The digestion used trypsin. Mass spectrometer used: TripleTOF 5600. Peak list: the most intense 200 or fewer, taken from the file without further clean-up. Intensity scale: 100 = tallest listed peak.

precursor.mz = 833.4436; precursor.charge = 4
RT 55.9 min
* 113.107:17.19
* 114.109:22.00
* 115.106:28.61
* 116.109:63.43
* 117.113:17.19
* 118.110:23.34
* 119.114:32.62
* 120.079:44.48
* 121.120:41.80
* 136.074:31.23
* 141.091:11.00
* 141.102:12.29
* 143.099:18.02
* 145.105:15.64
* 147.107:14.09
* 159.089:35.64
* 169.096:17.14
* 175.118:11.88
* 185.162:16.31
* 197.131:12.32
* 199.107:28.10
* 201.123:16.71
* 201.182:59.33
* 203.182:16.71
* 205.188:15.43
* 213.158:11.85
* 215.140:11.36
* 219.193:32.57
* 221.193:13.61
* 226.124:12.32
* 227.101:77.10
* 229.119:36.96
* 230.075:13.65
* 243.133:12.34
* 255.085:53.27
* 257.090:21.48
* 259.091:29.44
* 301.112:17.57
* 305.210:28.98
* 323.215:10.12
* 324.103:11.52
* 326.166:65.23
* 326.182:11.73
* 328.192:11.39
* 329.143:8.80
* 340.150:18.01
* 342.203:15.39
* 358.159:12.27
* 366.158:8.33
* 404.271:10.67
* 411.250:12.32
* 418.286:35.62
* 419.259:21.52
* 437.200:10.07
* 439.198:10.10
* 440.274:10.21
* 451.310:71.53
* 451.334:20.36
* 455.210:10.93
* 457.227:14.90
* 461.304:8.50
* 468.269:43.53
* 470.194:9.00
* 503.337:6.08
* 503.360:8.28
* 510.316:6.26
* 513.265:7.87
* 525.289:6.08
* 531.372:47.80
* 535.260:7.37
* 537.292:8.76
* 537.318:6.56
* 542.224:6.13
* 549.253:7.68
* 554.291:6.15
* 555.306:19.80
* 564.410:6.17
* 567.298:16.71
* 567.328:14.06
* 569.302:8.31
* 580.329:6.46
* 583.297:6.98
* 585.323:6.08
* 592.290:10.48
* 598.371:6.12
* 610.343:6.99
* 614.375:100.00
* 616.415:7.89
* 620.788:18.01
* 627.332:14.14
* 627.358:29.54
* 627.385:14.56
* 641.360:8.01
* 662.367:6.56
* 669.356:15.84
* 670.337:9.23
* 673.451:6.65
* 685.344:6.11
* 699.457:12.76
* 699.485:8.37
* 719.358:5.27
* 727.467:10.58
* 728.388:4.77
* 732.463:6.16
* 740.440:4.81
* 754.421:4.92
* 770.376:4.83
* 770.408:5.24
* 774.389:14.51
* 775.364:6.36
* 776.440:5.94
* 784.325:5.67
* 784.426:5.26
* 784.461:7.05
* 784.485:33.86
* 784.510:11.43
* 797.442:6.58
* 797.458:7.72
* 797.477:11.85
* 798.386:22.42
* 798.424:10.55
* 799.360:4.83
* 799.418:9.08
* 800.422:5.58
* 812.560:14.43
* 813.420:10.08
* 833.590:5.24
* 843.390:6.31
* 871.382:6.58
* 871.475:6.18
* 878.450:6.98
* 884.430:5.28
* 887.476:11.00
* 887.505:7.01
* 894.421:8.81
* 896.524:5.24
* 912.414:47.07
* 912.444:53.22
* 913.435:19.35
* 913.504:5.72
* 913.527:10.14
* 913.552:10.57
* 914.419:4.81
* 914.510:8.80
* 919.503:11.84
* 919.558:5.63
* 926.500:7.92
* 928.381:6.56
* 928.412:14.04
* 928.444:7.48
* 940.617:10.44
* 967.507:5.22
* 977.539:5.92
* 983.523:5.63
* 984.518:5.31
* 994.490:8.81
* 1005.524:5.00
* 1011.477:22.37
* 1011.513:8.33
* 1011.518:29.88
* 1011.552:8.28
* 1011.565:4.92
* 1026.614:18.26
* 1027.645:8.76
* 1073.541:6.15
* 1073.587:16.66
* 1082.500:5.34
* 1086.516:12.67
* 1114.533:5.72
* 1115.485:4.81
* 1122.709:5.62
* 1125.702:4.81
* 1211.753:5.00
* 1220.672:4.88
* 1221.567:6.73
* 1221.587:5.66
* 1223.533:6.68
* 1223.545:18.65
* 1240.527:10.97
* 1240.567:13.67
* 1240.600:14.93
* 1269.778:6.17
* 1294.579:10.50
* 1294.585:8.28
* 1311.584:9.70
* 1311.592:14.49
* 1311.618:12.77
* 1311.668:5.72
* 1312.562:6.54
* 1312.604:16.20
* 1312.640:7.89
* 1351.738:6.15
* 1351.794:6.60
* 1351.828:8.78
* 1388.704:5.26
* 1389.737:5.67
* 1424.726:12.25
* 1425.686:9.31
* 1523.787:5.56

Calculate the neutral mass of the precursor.
3329.745 Da, from (m/z − 1.00728) × 4.

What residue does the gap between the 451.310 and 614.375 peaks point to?
The difference is 163.065, which corresponds to tyrosine (Y), residue mass 163.063.

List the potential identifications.
(+304.21)-YSNENVNDALVELDVPEVIEGIYK(+304.21)
Confidence: 99%

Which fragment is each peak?
113.107 [reporter ion], 114.109 [reporter ion], 115.106 [reporter ion], 116.109 [reporter ion], 117.113 [reporter ion], 118.110 [reporter ion], 119.114 [reporter ion], 121.120 [reporter ion], 136.074 [imm. Y], 301.112 [internal NDA], 305.210 [cleaved tag], 329.143 [internal VND], 340.150 [internal ELD-H2O], 342.203 [internal LVE], 358.159 [internal ELD], 440.274 [a1], 451.310 [y1], 457.227 [internal VELD], 468.269 [b1], 537.292 [b2-H2O], 555.306 [b2], 614.375 [y2], 641.360 [a3], 669.356 [b3], 727.467 [y3], 784.485 [y4], 798.386 [b4], 894.421 [b5-H2O], 912.444 [b5], 913.527 [y5], 994.490 [b6-NH3], 1011.518 [b6], 1026.614 [y6], 1223.545 [b8-NH3], 1240.567 [b8], 1294.579 [b9-NH3], 1311.618 [b9], 1351.794 [y9], 1388.704 [y22^2+], 1523.787 [b11]

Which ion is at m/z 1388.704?
The identity of the m/z 1388.704 peak is y22^2+: the last 22 residues (NENVNDALVELDVPEVIEGIYK), charge 2+.

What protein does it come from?
Glycoside hydrolase family 5 domain-containing protein (Ahy_A02g005385, A0A445E6U9), residues 97 to 120.

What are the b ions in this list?
b1, b2, b3, b4, b5, b6, b8, b9 and b11.

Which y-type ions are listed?
y1, y2, y3, y4, y5, y6, y9 and y22.